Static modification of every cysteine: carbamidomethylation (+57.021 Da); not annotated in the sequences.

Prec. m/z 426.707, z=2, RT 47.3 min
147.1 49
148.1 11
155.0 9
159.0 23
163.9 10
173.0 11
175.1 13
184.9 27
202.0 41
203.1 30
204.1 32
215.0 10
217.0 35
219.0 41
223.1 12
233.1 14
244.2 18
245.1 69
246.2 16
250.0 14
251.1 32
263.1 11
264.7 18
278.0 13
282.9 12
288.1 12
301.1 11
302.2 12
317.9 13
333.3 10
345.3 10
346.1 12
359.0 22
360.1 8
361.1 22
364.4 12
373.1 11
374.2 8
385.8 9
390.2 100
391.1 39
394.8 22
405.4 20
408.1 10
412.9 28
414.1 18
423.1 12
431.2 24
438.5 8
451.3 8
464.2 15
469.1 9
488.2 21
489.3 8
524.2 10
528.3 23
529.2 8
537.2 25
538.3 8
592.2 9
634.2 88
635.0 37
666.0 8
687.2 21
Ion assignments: 147.1 y1; 159.0 W immonium; 204.1 y2; 219.0 b2; 288.1 a3; 373.1 y3-NH3; 390.2 y3; 537.2 y4; 538.3 y4 iso1; 634.2 y5; 635.0 y5 iso1
Best match: AM[Oxidation]PFWGK (99%)
PTMs: oxidation on M2 | Formula: C41H57N9O9S | Monoisotopic mass: 851.4000 Da | Matched intensity: 32% | Backbone bonds with an ion: 5 of 6 | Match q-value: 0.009 | Source protein: Peptidase, M20/M25/M40 family (HMPREF0389_01356, D6GTB8) | Residues: 485-491 | Protein's organism: Filifactor alocis | Precursor neutral mass: 851.399 Da | Residues whose order the peaks leave open: A1-M2

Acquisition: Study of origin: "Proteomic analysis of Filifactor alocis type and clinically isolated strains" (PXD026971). Taxonomy: Filifactor alocis. Sample conditions: material: cells; medium: fastidious anaerobe agar; time: 3 days; extract: tryptic digest (PreOmics iST). The protein sample was treated with trypsin for digestion. Instrument: Orbitrap Fusion; fragmentation: HCD. Low-resolution MS/MS; allow 0.5 m/z on fragment masses.